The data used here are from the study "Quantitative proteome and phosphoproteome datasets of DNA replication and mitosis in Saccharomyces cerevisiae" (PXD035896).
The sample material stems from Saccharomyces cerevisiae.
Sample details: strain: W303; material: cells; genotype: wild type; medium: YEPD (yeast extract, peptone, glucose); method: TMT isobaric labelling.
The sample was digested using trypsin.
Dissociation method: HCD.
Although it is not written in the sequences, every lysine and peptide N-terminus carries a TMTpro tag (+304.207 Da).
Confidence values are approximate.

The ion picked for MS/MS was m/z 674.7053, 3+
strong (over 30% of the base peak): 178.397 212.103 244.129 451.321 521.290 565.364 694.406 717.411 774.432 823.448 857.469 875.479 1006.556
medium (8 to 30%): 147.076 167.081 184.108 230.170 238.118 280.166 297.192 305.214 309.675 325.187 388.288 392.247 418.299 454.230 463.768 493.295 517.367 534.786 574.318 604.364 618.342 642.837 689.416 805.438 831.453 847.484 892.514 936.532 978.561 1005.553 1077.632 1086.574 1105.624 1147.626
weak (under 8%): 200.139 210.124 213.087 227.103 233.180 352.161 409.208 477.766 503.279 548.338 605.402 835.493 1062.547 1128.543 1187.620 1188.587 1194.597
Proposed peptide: SEPVGTPNIEENK
Probability: 99%
Close rivals: none in contention
Chemical formula: C75[13C]14H146N18[15N]4O30
Calculated mass: 2021.0926 Da
Precursor error: +0.7 ppm
Share of listed intensity explained: 62%
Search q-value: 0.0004
From protein: Chitin biosynthesis protein CHS5 (CHS5, Q12114)
Residues: 368-380
Protein's organism: Saccharomyces cerevisiae
Observed mass: 2021.094 Da
Ion assignments:
521.29	b2
212.10	int. PN
875.48	b6
717.41	b4
565.36	y2
823.45	y4
694.41	y3
774.43	b5
451.32	y1
857.47	b6-18
305.21	whole tag
325.19	int. PNI
847.48	a6
689.42	a4
936.53	y5
618.34	b3
805.44	y4-18
184.11	int. PN-28
392.25	b1
1086.57	b8
1147.63	y7
493.30	a2
454.23	int. PNIE
574.32	y7^2
548.34	y2-17
503.28	b2-18
227.10	int. EP